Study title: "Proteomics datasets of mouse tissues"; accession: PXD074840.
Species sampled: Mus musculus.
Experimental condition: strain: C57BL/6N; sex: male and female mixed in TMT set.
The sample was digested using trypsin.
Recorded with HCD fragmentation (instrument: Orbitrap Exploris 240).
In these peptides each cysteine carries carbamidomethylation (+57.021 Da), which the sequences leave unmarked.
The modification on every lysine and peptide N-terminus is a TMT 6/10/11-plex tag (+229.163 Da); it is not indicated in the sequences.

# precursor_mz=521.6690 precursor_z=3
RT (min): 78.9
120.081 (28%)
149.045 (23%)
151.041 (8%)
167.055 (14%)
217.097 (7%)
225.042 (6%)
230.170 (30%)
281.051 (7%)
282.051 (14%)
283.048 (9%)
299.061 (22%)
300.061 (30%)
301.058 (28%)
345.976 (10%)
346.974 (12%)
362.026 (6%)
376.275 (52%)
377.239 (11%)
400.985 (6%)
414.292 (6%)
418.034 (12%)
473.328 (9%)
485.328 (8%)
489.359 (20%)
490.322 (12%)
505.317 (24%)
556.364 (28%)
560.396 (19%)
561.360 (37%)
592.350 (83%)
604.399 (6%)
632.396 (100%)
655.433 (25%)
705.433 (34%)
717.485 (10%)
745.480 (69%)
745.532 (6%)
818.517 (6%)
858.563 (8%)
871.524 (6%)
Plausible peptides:
1) FIAAIILSEK 0.99
Mods: only the fixed ones
Molecular formula: C69[13C]8H129N13[15N]2O18
Calculated monoisotopic mass: 1561.9849 Da
Error: +0.2 ppm
From protein: Plasmalemma vesicle-associated protein (Plvap, Q91VC4)
Location: 131-140
Fragment ions: 120.08 = immonium F | 230.17 = cleaved tag | 376.28 = y1 | 377.24 = b1 | 490.32 = b2 | 505.32 = y2 | 561.36 = b3 | 592.35 = y3 | 604.40 = a4 | 632.40 = b4 | 705.43 = y4 | 717.49 = a5 | 745.48 = b5 | 818.52 = y5 | 858.56 = b6